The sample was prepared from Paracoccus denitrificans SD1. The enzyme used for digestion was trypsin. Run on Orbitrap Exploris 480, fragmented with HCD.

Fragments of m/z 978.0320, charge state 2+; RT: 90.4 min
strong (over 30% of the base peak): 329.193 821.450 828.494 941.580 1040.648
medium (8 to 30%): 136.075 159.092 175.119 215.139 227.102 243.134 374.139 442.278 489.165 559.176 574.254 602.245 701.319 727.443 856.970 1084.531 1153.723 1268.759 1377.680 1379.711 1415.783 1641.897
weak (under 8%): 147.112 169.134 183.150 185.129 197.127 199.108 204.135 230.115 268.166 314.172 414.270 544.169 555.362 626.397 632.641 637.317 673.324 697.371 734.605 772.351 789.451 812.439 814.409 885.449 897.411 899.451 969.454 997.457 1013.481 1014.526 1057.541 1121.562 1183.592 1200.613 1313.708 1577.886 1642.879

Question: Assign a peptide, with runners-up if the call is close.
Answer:
1) ELAPEM[Oxidation]DIVITTALIPGR - secure

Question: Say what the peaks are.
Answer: 175.119 (y1) | 185.129 (int. LA) | 199.108 (int. PE-CO) | 215.139 (a2) | 227.102 (int. PE) | 243.134 (b2) | 268.166 (int. IPG) | 314.172 (b3) | 329.193 (y3) | 374.139 (int. PEM[Oxidation]) | 442.278 (y4) | 489.165 (int. PEM[Oxidation]D) | 555.362 (y5) | 626.397 (y6) | 701.319 (int. PEM[Oxidation]DIV) | 727.443 (y7) | 789.451 (y15-CH4SO²⁺) | 812.439 (y15-H2O²⁺) | 821.450 (y15²⁺) | 828.494 (y8) | 856.970 (y16²⁺) | 897.411 (b8-H2O) | 941.580 (y9) | 1040.648 (y10) | 1153.723 (y11) | 1268.759 (y12) | 1415.783 (y13) | 1577.886 (y15-CH4SO) | 1641.897 (y15)

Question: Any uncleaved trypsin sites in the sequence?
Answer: None.

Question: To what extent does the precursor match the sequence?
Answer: Computed m/z 978.0295, giving +2.5 ppm error.

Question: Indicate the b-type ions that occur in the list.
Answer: b2 and b3.

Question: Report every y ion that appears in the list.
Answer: y1, y3, y4, y5, y6, y7, y8, y9, y10, y11, y12, y13, y15 and y16.